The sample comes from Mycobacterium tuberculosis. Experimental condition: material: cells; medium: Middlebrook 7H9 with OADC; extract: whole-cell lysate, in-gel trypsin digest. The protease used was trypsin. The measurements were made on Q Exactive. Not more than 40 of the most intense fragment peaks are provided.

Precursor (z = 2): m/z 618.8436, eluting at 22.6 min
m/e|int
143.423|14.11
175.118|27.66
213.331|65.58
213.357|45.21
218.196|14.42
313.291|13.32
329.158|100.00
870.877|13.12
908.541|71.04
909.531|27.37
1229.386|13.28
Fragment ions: y1 = 175.118, y10 = 908.541, b3 = 329.158
Putative IDs:
- RGDPAPGGIGAIR 60%
Observed mass: 1235.673 Da